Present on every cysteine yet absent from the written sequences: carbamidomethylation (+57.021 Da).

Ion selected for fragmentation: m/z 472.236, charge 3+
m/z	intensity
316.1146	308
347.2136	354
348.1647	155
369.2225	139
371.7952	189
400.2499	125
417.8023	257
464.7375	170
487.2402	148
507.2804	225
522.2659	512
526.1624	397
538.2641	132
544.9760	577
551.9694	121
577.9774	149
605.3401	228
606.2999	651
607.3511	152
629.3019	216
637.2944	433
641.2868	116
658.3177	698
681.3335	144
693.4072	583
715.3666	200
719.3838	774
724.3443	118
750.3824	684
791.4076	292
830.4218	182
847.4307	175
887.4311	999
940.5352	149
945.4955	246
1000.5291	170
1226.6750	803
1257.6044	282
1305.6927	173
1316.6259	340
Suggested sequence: VGEEIHLDFEAR (prob. 99%)
PTMs: none
Chemical formula: C62H95N17O21
Calculated mass: 1413.6888 Da
Matched intensity: 30%
Bonds covered: 6 of 11
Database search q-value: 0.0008
Stretches of unproven order: G2-E4, F9-R12
Matched peaks: 887.4311 [y7], 658.3177 [y11^2], 750.3824 [y6], 522.2659 [y4], 637.2944 [y5], 316.1146 [int(GEE)], 1000.5291 [y8]

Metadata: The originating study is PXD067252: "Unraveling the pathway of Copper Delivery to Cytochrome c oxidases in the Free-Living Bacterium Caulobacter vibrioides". Sample from Caulobacter vibrioides NA1000. Experimental condition: strain: NA1000; material: whole cells. The digesting enzyme was trypsin. Run on timsTOF Pro.